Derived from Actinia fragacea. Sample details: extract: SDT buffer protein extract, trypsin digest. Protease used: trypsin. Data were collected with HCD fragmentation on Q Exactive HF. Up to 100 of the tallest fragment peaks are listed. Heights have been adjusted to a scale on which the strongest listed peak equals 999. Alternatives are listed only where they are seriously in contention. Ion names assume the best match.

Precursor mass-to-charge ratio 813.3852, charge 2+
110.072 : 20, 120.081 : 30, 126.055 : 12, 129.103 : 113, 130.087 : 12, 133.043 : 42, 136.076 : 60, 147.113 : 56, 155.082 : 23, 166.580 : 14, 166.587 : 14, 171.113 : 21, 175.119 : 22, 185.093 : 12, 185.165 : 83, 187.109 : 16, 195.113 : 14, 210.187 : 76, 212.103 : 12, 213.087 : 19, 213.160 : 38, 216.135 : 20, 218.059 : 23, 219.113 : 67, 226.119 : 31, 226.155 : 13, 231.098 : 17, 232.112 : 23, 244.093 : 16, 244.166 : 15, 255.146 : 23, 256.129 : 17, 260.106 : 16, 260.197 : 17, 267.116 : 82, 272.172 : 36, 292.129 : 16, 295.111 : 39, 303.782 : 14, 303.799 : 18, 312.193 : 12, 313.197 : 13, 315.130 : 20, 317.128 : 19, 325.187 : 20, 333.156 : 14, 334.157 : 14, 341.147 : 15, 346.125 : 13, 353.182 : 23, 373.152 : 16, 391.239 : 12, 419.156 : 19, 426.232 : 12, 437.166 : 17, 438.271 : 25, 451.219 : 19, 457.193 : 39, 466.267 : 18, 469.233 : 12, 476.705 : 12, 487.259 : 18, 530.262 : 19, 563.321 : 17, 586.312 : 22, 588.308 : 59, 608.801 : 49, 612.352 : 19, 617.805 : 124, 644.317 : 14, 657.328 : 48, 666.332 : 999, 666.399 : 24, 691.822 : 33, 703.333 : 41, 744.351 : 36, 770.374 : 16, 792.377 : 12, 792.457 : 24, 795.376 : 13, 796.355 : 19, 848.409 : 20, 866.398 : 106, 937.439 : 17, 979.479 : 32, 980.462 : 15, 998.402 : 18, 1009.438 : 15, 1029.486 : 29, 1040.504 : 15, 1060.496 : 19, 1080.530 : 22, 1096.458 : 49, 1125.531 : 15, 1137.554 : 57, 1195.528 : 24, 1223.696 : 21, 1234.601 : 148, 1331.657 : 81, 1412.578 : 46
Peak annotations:
175.119,y1
272.172,y2
487.259,y4
588.308,y5
703.333,y6
866.398,y7
979.479,y8
1080.530,y9
1137.554,y10
1234.601,y11
617.805,y11++
1331.657,y12
666.332,y12++
295.111,b2
255.146,y2-NH3
608.801,y11-H2O++
657.328,y12-H2O++
267.116,a2
155.082,int. PG
195.113,int. PP
212.103,int. NP
256.129,int. PGT
353.182,int. PPGT
466.267,int. PPGTI
136.076,imm. Y
Match: YMPPGTIYDTTNPR 0.99
Modified residues: none; Bonds covered: 11 of 13; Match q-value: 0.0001; Order not shown by the fragments: Y1-M2, T11-N12